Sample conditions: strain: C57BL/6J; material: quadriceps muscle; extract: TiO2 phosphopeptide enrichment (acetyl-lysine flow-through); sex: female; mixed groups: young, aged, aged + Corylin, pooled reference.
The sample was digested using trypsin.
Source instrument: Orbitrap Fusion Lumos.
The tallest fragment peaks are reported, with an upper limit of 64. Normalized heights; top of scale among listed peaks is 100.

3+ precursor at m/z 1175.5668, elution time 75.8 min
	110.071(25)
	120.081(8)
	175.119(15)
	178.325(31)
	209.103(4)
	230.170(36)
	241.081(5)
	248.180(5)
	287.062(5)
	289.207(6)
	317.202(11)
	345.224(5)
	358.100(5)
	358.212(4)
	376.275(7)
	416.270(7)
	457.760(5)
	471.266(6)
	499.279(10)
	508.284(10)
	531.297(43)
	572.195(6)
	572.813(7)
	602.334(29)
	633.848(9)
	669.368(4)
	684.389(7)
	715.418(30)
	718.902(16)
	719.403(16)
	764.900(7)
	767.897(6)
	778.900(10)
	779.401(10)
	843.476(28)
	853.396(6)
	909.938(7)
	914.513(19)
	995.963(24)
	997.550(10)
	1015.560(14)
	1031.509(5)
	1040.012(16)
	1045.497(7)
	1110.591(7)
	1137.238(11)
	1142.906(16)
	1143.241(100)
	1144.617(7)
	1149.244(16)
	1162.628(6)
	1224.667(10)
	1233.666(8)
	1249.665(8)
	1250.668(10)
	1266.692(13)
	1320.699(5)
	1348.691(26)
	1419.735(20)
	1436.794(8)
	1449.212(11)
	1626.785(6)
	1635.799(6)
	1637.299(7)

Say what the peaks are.
175.119	y1
345.224	y3
317.202	b1
416.270	b2
531.297	b3
602.334	b4
715.418	b5
843.476	b6
914.513	b7
1015.560	b8
1162.628	b9
1233.666	b10
1348.691	b11
1419.735	b12
778.900	b13++
853.396	b14++
909.938	b15++
995.963	b17++
1045.497	b18++
471.266	y5-H3PO4
684.389	y7-H3PO4
499.279	y10-H3PO4++
1266.692	y13-H3PO4
633.848	y13-H3PO4++
669.368	y14-H3PO4++
1436.794	y15-H3PO4
718.902	y15-H3PO4++
1040.012	y21-H3PO4++
997.550	b8-H2O
1144.617	b9-H2O
289.207	a1
1320.699	a11
1142.906	p-H3PO4+++
209.103	int AH
287.062	int HC[Methylthio]
358.100	int AHC[Methylthio]
110.071	H immonium
120.081	F immonium
230.170	tag ion
719.403	y15-H3PO4++ M+1
779.401	b13++ M+1

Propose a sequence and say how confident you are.
[TMT6plex]-SVDALQATFADAHC[Methylthio]LGDVAPTALAEGRGS[Phospho]VAR
Confidence in the match: 0.99

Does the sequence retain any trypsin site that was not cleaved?
1 left uncut: after R27.

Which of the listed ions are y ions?
y1 and y3.

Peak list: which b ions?
b1, b2, b3, b4, b5, b6, b7, b8, b9, b10, b11, b12, b13, b14, b15, b17 and b18.